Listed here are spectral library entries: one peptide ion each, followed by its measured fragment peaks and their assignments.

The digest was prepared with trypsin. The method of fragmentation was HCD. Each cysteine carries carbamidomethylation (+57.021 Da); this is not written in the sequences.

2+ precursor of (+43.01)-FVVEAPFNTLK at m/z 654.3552
{120.081, 26} Imm-F
{127.087, 17}
{129.102, 14} y1-H2O
{136.076, 40}
{148.507, 10}
{155.081, 19}
{163.086, 45} a1
{175.119, 13}
{178.318, 100}
{183.149, 14}
{191.081, 94} b1
{199.180, 15}
{219.149, 10}
{229.118, 15} internal-VE
{235.144, 24}
{247.144, 11}
{290.150, 92} b2
{315.166, 10}
{328.187, 8} internal-VVE
{333.188, 12}
{359.171, 12} internal-PFN
{389.218, 24} b3
{462.230, 11}
{475.288, 11} y4
{561.299, 19}
{719.408, 81} y6
{771.436, 8}
{772.437, 11} y7-H2O
{780.447, 16}
{790.445, 63} y7
{874.476, 11}
{893.491, 11}
{901.476, 13} y8-H2O
{919.487, 78} y8
{966.526, 21}
{984.489, 9}
{987.562, 11}
{1018.555, 63} y9
{1117.624, 9} y10
{1129.591, 16}
Conf.: fairly high, 90%